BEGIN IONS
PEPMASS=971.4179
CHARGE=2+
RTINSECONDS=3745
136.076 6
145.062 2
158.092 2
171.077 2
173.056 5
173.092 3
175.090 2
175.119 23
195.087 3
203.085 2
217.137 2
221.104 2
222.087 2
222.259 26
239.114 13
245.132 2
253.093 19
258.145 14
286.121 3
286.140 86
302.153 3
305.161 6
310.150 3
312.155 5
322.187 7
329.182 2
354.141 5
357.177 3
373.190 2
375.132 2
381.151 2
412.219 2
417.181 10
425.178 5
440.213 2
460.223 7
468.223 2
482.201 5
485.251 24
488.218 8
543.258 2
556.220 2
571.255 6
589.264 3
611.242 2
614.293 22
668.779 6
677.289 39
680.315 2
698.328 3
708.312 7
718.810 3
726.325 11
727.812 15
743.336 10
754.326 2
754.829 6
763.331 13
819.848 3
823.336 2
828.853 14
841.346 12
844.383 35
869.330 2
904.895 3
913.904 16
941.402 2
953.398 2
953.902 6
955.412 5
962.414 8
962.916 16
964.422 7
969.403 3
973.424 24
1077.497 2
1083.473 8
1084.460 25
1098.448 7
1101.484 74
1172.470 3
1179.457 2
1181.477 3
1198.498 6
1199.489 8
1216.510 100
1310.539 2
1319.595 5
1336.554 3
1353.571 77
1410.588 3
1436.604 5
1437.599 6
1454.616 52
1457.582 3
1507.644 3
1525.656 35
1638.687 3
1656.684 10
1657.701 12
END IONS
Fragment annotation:
| m/z | ion |
|---|---|
| 175.119 | y1 +R |
| 322.187 | y2 +F |
| 485.251 | y3 +Y |
| 614.293 | y4 +E |
| 743.336 | y5 +E |
| 844.383 | y6 +T |
| 973.424 | y7 +E |
| 1101.484 | y8 +Q |
| 1216.510 | y9 +D |
| 1353.571 | y10 +H |
| 677.289 | y10^2 |
| 1454.616 | y11 +T |
| 727.812 | y11^2 |
| 1525.656 | y12 +A |
| 763.331 | y12^2 |
| 1656.684 | y13 +M |
| 828.853 | y13^2 |
| 913.904 | y15^2 +GL |
| 173.056 | b2 +DG |
| 286.140 | b3 +L |
| 417.181 | b4 +M |
| 488.218 | b5 +A |
| 589.264 | b6 +T |
| 726.325 | b7 +H |
| 841.346 | b8 +D |
| 969.403 | b9 +Q |
| 1098.448 | b10 +E |
| 1199.489 | b11 +T |
| 1457.582 | b13 +EE |
| 158.092 | y1-NH3 |
| 305.161 | y2-NH3 |
| 468.223 | y3-NH3 |
| 955.412 | y7-H2O |
| 1083.473 | y8-H2O |
| 1084.460 | y8-NH3 |
| 1198.498 | y9-H2O |
| 1336.554 | y10-NH3 |
| 668.779 | y10-NH3^2 |
| 1436.604 | y11-H2O |
| 1437.599 | y11-NH3 |
| 718.810 | y11-H2O^2 |
| 1507.644 | y12-H2O |
| 754.326 | y12-H2O^2 |
| 1638.687 | y13-H2O |
| 819.848 | y13-H2O^2 |
| 904.895 | y15-H2O^2 |
| 571.255 | b6-H2O |
| 708.312 | b7-H2O |
| 823.336 | b8-H2O |
| 1310.539 | b12-H2O |
| 145.062 | a2 |
| 258.145 | a3 |
| 460.223 | a5 |
| 698.328 | a7 |
| 962.414 | p-H2O^2 |
| 173.092 | internal AT |
| 175.090 | internal MA-CO |
| 203.085 | internal MA |
| 217.137 | internal LM-CO |
| 221.104 | internal TH-H2O |
| 239.114 | internal TH |
| 245.132 | internal LM |
| 253.093 | internal HD |
| 302.153 | internal GLM |
| 310.150 | internal ATH |
| 354.141 | internal THD |
| 373.190 | internal GLMA |
| 381.151 | internal HDQ |
| 425.178 | internal ATHD |
| 482.201 | internal THDQ |
| 136.076 | imm Y |
| 962.916 | p-H2O^2 iso1 |
| 1657.701 | y13 iso1 |
Sequence: DGLMATHDQETEEYFR [99%]
Molecular formula: C82H120N22O31S | Mass error: +0.1 ppm | Intensity explained: 90% | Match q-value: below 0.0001 | Precursor neutral mass: 1940.821 Da

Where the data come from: Sample: Cajanus cajan. Leaf proteomes of pod borer susceptible Cajanus cajan and resistant wild relative Cajanus platycarpus are compared after Helicoverpa armigera herbivory. The design likely includes control and herbivore-fed leaves at time points such as 96 h. Conditions of this sample: material: leaf. The peptides come from proteins digested with trypsin. The instrument was Q Exactive HF.